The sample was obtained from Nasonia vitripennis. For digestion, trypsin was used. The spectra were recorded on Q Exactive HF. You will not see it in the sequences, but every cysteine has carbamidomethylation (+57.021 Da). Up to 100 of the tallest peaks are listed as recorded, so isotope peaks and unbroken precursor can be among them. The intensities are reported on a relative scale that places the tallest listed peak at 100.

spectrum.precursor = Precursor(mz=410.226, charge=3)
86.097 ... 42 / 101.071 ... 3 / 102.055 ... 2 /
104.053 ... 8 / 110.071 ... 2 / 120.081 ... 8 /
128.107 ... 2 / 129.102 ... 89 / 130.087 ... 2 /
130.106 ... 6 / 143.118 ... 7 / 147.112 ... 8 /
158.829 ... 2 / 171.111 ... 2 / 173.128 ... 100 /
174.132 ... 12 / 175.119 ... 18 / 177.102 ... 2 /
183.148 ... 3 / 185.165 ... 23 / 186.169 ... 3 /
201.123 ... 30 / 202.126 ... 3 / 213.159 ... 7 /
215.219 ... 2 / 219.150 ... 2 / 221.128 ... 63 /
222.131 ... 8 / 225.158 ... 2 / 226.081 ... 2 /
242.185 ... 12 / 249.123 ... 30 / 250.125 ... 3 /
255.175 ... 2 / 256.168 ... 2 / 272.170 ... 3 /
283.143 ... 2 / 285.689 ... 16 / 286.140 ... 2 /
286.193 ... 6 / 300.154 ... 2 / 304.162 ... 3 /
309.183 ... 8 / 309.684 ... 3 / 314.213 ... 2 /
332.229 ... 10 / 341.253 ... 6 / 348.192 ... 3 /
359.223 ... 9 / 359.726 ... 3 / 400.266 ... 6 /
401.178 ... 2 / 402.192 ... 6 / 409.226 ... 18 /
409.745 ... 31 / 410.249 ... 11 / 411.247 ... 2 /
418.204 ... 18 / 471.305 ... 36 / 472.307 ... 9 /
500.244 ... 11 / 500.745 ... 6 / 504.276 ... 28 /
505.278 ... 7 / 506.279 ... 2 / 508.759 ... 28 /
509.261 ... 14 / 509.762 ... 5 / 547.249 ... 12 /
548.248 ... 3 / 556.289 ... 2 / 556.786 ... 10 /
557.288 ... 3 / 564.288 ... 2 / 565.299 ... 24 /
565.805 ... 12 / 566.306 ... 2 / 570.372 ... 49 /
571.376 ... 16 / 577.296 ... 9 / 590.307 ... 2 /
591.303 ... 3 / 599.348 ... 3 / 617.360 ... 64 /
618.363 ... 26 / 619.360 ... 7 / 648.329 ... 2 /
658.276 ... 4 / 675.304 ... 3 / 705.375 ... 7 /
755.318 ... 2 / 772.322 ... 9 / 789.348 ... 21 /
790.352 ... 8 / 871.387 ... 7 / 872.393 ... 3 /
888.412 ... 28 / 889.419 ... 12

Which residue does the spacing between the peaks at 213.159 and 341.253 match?
Gap 128.094: lysine (K), residue mass 128.095.

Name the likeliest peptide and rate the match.
VLKVNQENER
Conf.: 99%
Close rivals: none

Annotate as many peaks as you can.
86.097 [imm. L/I] | 508.759 [y8++] | 888.412 [y7+] | 565.299 [y9++] | 185.165 [a2+] | 789.348 [y6+] | 418.204 [y3+] | 175.119 [y1+] | 509.261 [y8++ isotope] | 889.419 [y7+ isotope] | 547.249 [y4+] | 565.805 [y9++ isotope] | 500.244 [y8-NH3++] | 556.786 [y9-NH3++] | 772.322 [y6-NH3+] | 790.352 [y6+ isotope] | 871.387 [y7-NH3+] | 213.159 [b2+] | 341.253 [b3+] | 500.745 [y8-NH3++ isotope] | 509.762 [y8++ 2nd isotope] | 658.276 [y5-NH3+] | 557.288 [y9-NH3++ isotope] | 872.393 [y7-NH3+ isotope] | 101.071 [imm. Q] | 675.304 [y5+] | 548.248 [y4+ isotope] | 304.162 [y2+] | 186.169 [a2+ isotope] | 102.055 [imm. E] | 401.178 [y3-NH3+] | 566.306 [y9++ 2nd isotope]
Looks chimeric with: TFVAKPR (2+), giving 249.123 [b2+] | 272.170 [y2+] | 348.192 [b3+] | 400.266 [y3+] | 471.305 [y4+] | 570.372 [y5+]